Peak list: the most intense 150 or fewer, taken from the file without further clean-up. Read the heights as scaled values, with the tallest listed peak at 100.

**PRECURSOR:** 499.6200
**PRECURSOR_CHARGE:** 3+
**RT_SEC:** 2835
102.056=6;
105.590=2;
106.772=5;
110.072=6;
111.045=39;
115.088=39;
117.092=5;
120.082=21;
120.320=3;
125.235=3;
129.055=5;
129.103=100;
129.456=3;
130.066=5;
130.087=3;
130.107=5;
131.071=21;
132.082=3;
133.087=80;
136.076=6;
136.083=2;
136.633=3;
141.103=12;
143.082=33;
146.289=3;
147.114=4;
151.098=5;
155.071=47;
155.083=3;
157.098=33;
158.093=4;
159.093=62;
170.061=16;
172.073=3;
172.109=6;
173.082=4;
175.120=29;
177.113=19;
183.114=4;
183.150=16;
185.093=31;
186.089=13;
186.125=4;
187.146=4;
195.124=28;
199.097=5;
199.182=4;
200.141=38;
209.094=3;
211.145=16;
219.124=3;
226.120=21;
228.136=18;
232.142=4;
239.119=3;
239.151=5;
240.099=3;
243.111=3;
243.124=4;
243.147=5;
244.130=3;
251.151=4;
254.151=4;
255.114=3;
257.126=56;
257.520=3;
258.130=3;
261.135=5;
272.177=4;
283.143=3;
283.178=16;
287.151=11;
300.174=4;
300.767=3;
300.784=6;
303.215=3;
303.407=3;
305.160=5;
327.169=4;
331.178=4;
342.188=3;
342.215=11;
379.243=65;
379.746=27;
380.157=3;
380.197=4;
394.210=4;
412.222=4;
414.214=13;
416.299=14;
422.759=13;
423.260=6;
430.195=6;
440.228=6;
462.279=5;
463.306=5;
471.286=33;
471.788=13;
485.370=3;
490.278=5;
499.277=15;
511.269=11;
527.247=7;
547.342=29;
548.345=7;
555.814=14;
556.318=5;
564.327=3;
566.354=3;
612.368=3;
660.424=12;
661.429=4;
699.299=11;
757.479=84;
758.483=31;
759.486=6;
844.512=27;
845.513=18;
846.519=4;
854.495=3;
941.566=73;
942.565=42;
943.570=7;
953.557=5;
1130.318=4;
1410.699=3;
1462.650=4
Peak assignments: {"175.120": "y1", "303.215": "y2", "416.299": "y3", "547.342": "y4", "660.424": "y5", "757.479": "y6", "379.243": "y6²⁺", "844.512": "y7", "422.759": "y7²⁺", "941.566": "y8", "471.286": "y8²⁺", "564.327": "y9²⁺", "143.082": "b2", "257.126": "b3", "158.093": "y1-NH3", "200.141": "y3-NH3²⁺", "462.279": "y8-H2O²⁺", "555.814": "y9-NH3²⁺", "240.099": "b3-NH3", "115.088": "a2", "157.098": "internal PS-CO", "183.150": "internal PL-CO", "185.093": "internal PS", "186.089": "internal AN", "211.145": "internal PL", "228.136": "internal NL", "272.177": "internal LW-CO", "300.174": "internal LW", "342.188": "internal PLM", "414.214": "internal NLW", "511.269": "internal NLWP", "159.093": "imm(W)", "258.130": "b3 13C", "379.746": "y6²⁺ 13C", "423.260": "y7²⁺ 13C", "471.788": "y8²⁺ 13C", "548.345": "y4 13C", "556.318": "y9-NH3²⁺ 13C", "661.429": "y5 13C", "758.483": "y6 13C", "759.486": "y6 13C2", "845.513": "y7 13C", "846.519": "y7 13C2", "942.565": "y8 13C", "943.570": "y8 13C2"}
Top hit: AANLWPSPLMIKR
Reliability: high
Modifications: none | Calculated mass: 1495.8333 Da | Mass error: +3.2 ppm | Share of listed intensity explained: 57% | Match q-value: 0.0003 | Source protein: Estrogen receptor (ESR1, P03372) | Protein's organism: Homo sapiens | Observed mass: 1495.838 Da | Order taken from the database: none

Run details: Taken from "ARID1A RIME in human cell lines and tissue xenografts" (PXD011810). Source organism: Homo sapiens. Recorded for this sample: treatment: BRG1 immunoprecipitation; extract: chromatin-bound proteins (RIME); method: Q Exactive HF, data-dependent MS2, label-free. Cleavage enzyme: trypsin. Frag. method: HCD.